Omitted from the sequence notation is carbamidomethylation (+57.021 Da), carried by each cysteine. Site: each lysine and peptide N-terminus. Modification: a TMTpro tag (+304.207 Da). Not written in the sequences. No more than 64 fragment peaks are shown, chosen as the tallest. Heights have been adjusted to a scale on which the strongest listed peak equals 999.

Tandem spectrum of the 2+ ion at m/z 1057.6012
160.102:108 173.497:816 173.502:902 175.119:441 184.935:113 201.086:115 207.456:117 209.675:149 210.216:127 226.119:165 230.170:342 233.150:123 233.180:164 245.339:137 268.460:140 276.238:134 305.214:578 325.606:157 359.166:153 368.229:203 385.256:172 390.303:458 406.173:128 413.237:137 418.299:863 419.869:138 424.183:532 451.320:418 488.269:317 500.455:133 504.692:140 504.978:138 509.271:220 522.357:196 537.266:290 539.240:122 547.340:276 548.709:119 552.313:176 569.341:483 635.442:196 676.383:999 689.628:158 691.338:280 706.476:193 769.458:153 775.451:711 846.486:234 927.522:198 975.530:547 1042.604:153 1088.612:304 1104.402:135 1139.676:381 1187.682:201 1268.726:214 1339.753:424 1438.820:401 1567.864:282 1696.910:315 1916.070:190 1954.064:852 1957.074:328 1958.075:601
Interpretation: LEEVAELVASSLPSPLR [confident]
Modifications: only the fixed ones | Chemical formula: C88[13C]7H161N21[15N]2O30 | Calculated mass: 2113.1955 Da | Explained intensity: 49% | Bonds covered: 12 of 16 | Precursor neutral mass: 2113.188 Da | Order not shown by the fragments: A9-S10, S11-L12, P13-S14, P15-L16
Peak labels: y1 175.12, y3 385.26, y5 569.34, y7 769.46, y9 927.52, y11 1139.68, y12 1268.73, y13 1339.75, y14 1438.82, y15 1567.86, y16 1696.91, b1 418.30, b2 547.34, b3 676.38, b4 775.45, b5 846.49, b6 975.53, b7 1088.61, b8 1187.68, y3-NH3 368.23, y5-NH3 552.31, a1 390.30, AE internal 201.09, VAEL internal 413.24, cleaved tag 305.21

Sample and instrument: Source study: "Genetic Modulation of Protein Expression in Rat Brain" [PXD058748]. Sample origin: Rattus norvegicus. For digestion, trypsin was used. Instrument: Orbitrap Fusion (fragmentation by HCD).